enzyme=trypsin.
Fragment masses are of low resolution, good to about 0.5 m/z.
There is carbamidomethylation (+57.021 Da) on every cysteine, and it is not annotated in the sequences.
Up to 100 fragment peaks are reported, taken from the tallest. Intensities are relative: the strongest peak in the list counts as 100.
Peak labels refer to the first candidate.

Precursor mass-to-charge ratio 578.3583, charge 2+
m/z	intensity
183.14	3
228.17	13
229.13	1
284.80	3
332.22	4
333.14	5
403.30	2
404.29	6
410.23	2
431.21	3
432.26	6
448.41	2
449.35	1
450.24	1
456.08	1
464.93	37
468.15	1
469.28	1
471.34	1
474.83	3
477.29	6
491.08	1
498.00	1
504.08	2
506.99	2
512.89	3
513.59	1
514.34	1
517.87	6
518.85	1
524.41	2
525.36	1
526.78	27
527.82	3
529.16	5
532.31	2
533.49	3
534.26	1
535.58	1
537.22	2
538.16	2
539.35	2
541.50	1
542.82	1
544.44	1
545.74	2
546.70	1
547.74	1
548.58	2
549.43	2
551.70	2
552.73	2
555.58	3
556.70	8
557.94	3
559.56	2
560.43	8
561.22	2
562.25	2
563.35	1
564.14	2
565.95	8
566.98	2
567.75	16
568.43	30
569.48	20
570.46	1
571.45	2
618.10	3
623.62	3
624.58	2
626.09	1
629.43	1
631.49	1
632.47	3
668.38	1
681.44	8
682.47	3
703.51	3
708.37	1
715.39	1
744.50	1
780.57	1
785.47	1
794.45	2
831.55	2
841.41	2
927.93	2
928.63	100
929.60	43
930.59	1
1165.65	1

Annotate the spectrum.
228.17: b2; 431.21: y4-NH3; 464.93: y10 2+; 632.47: y6; 703.51: y7; 928.63: y10; 929.60: y10 isotope

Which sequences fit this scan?
VKPGAAAISLTK
Probability correct: 99%

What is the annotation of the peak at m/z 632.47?
The peak at m/z 632.47 comes from y6, that is, the last 6 residues (AISLTK), charge 1+.